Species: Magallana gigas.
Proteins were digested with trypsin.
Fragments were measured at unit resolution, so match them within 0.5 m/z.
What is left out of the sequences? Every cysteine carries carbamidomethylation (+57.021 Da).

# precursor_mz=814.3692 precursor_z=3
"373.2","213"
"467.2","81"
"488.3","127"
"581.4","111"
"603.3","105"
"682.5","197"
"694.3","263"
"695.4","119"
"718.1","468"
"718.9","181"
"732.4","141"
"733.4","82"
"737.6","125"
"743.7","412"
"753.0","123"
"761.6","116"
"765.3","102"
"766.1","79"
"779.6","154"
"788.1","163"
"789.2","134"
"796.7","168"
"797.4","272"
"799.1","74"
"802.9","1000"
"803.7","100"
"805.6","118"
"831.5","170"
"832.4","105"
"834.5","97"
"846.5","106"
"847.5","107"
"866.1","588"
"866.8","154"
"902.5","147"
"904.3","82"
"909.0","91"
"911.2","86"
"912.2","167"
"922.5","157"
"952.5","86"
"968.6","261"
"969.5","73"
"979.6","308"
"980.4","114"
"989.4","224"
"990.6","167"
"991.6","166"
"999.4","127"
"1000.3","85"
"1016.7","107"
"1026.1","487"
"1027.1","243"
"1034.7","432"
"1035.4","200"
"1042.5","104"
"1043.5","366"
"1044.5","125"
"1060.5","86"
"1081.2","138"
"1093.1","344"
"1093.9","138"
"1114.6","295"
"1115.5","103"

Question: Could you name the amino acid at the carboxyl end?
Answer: K = lysine.

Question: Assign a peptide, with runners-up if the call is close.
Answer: {"QQVQNLSNMSHNASAVEDDPEK": "99%"}

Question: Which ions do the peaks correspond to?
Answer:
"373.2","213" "y_3"
"467.2","81" "b_4-NH3 or y_13^3"
"488.3","127" "y_4"
"581.4","111" "unassigned"
"603.3","105" "y_5"
"682.5","197" "b_12-H2O^2"
"694.3","263" "b_6-NH3"
"695.4","119" "b_6-NH3 iso1"
"718.1","468" "b_13-H2O^2"
"718.9","181" "unassigned"
"732.4","141" "y_6"
"733.4","82" "y_6 iso1"
"737.6","125" "unassigned"
"743.7","412" "unassigned"
"753.0","123" "unassigned"
"761.6","116" "unassigned"
"765.3","102" "y_14^2"
"766.1","79" "unassigned"
"779.6","154" "unassigned"
"788.1","163" "unassigned"
"789.2","134" "unassigned"
"796.7","168" "unassigned"
"797.4","272" "unassigned"
"799.1","74" "unassigned"
"802.9","1000" "unassigned"
"803.7","100" "unassigned"
"805.6","118" "unassigned"
"831.5","170" "y_7"
"832.4","105" "y_7 iso1"
"834.5","97" "unassigned"
"846.5","106" "b_16-H2O^2"
"847.5","107" "unassigned"
"866.1","588" "y_16^2"
"866.8","154" "unassigned"
"902.5","147" "y_8"
"904.3","82" "unassigned"
"909.0","91" "unassigned"
"911.2","86" "unassigned"
"912.2","167" "unassigned"
"922.5","157" "y_17^2"
"952.5","86" "unassigned"
"968.6","261" "b_18-H2O^2"
"969.5","73" "unassigned"
"979.6","308" "y_18^2"
"980.4","114" "unassigned"
"989.4","224" "y_9"
"990.6","167" "y_9 iso1"
"991.6","166" "unassigned"
"999.4","127" "unassigned"
"1000.3","85" "unassigned"
"1016.7","107" "unassigned"
"1026.1","487" "b_19-H2O^2"
"1027.1","243" "unassigned"
"1034.7","432" "b_19^2 or y_19-H2O^2"
"1035.4","200" "unassigned"
"1042.5","104" "y_10-H2O"
"1043.5","366" "b_9 or y_19^2"
"1044.5","125" "unassigned"
"1060.5","86" "y_10"
"1081.2","138" "unassigned"
"1093.1","344" "y_20^2"
"1093.9","138" "unassigned"
"1114.6","295" "unassigned"
"1115.5","103" "unassigned"

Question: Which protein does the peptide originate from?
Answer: Armadillo repeat-containing domain-containing protein (A0A8W8LKC9), residues 360 to 381; number of other genes with the same peptide: 3.